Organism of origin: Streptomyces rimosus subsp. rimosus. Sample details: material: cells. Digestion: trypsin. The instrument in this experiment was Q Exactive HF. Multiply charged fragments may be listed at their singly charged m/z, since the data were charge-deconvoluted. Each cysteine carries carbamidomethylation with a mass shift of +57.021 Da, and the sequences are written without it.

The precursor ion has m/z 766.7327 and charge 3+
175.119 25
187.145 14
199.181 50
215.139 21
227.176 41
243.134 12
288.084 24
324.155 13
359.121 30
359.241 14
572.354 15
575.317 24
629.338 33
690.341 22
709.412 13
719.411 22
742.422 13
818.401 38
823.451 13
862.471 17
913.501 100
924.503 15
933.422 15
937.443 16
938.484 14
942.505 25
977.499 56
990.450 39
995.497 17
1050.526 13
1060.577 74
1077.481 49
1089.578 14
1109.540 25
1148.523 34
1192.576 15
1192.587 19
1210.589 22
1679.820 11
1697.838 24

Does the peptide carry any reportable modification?
No.

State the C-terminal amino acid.
Arginine, symbol R.

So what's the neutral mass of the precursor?
Computed: 2297.176 Da. Method: (m/z − 1.00728) × 3.

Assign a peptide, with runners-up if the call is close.
LLVSSTPPELLASGDGADTDLAR
Certainty: very high, 99%

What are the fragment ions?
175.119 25 y1
187.145 14 ?
199.181 50 a2
215.139 21 ?
227.176 41 b2
243.134 12 ?
288.084 24 ?
324.155 13 int(PPE)
359.121 30 int(DGAD)
359.241 14 y3
572.354 15 ?
575.317 24 y5
629.338 33 ?
690.341 22 y6
709.412 13 ?
719.411 22 ?
742.422 13 ?
818.401 38 y8
823.451 13 ?
862.471 17 ?
913.501 100 ?
924.503 15 b9
933.422 15 y9
937.443 16 ?
938.484 14 ?
942.505 25 ?
977.499 56 ?
990.450 39 y10
995.497 17 ?
1050.526 13 ?
1060.577 74 ?
1077.481 49 y11
1089.578 14 ?
1109.540 25 ?
1148.523 34 y12
1192.576 15 ?
1192.587 19 ?
1210.589 22 ?
1679.820 11 y17-18
1697.838 24 y17

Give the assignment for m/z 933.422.
Ion y9 is the peak at m/z 933.422: the last 9 residues (DGADTDLAR), charge 1+.

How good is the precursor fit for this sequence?
Referenced to the computed m/z of 766.7323, the error is +0.5 ppm.

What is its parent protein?
Thiol-disulfide oxidoreductase YkuV (ykuV, A0ABY3Z2H3), residues 525 to 547.